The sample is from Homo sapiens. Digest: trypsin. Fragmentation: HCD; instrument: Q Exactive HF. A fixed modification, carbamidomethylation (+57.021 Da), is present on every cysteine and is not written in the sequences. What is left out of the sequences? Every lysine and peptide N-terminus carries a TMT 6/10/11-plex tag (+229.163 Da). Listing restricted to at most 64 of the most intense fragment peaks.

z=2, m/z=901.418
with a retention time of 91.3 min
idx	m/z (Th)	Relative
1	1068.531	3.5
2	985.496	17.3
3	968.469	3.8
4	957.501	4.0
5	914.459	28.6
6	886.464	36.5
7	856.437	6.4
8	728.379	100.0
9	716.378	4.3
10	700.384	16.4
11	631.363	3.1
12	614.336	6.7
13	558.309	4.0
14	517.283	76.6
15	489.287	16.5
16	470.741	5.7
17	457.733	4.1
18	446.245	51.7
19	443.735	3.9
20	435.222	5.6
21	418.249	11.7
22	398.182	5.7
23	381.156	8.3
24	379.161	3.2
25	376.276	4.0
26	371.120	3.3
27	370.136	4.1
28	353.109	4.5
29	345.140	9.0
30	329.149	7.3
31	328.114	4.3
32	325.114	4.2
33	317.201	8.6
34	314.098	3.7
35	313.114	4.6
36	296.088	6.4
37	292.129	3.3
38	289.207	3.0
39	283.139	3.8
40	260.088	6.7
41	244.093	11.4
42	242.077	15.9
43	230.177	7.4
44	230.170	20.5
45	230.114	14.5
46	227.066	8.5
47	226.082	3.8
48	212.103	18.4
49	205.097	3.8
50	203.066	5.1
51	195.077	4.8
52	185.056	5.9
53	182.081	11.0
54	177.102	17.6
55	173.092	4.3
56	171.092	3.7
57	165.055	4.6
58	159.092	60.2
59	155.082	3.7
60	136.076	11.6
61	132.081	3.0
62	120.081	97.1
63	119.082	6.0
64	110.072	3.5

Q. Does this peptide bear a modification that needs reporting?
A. No.

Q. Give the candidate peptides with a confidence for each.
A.
1) SEAPNWATQDSGFY	0.99

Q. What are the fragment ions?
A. imm F (120.08), imm Y (136.08), internal-AT-H2O (155.08), imm W (159.09), internal-AT (173.09), internal-GF-CO (177.10), y1 (182.08), internal-DS-H2O (185.06), internal-DS (203.07), internal-GF (205.10), internal-PN (212.10), internal-TQ (230.11), intact tag (230.17), internal-DSG-H2O (242.08), internal-QD (244.09), internal-DSG (260.09), internal-APN (283.14), a1 (289.21), internal-SGF (292.13), b1 (317.20), y2 (329.15), internal-TQD (345.14), internal-PNW (398.18), a2 (418.25), b2 (446.25), a3 (489.29), b3 (517.28), b4 (614.34), a5 (700.38), b5 (728.38), a6 (886.46), b6 (914.46), a7 (957.50), b7-NH3 (968.47), b7 (985.50), b8-H2O (1068.53)